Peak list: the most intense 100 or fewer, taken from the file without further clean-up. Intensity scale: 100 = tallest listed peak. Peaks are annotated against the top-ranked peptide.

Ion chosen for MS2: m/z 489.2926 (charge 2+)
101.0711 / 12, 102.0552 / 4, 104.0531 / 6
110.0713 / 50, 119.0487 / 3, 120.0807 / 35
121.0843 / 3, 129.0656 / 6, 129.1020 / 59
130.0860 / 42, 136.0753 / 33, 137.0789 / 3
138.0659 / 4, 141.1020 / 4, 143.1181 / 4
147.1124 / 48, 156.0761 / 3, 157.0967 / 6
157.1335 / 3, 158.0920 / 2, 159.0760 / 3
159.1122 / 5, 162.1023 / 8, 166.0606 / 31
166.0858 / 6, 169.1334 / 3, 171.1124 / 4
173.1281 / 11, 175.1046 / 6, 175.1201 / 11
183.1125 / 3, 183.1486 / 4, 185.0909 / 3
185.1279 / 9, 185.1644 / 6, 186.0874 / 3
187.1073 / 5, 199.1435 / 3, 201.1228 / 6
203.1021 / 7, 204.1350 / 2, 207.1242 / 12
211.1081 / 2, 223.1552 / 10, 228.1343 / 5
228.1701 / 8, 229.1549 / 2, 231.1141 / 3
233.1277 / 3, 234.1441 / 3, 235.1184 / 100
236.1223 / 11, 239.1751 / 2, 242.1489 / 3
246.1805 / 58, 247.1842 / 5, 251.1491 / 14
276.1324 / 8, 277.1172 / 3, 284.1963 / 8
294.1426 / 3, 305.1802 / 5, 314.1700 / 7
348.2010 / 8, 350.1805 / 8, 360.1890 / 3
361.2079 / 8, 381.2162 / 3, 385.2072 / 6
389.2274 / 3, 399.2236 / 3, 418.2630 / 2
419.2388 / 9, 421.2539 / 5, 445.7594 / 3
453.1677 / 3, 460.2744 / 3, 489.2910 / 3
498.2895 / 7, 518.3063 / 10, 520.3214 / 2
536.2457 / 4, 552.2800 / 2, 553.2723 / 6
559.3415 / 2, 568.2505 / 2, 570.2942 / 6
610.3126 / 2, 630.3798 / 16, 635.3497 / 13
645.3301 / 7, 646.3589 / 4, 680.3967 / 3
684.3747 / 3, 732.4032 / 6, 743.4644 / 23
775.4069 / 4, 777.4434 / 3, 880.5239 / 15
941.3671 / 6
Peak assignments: 110.0713 = imm. H, 129.1020 = y1-H2O+, 130.0860 = y1-NH3+, 143.1181 = internal AV-CO, 147.1124 = y1+, 157.1335 = internal LA-CO, 171.1124 = internal AV, 185.1279 = internal LA, 199.1435 = internal VV, 207.1242 = a2+, 223.1552 = internal HL-CO, 228.1701 = y2-H2O+, 229.1549 = y2-NH3+, 235.1184 = b2+, 236.1223 = b2+ iso1, 246.1805 = y2+, 247.1842 = y2+ iso1, 251.1491 = internal HL, 284.1963 = internal LAV, 314.1700 = internal VVD, 348.2010 = b3+, 361.2079 = y3+, 385.2072 = internal AVVD, 419.2388 = b4+, 421.2539 = internal HLAV, 460.2744 = y4+, 489.2910 = prec++, 518.3063 = b5+, 559.3415 = y5+, 630.3798 = y6+, 732.4032 = b7+, 743.4644 = y7+, 880.5239 = y8+
Likeliest peptide: PHLAVVDVK
Match confidence: 99%
Modified residues: none
Theoretical neutral mass: 976.5706 Da
Precursor error: +0.1 ppm
Bonds covered: 8 of 8
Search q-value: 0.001
Observed mass: 976.571 Da
Order not shown by the fragments: none

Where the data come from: Proteolysis was carried out with trypsin. Recorded on Q Exactive. Fragment peaks have been charge-reduced to 1+ wherever their charge could be determined.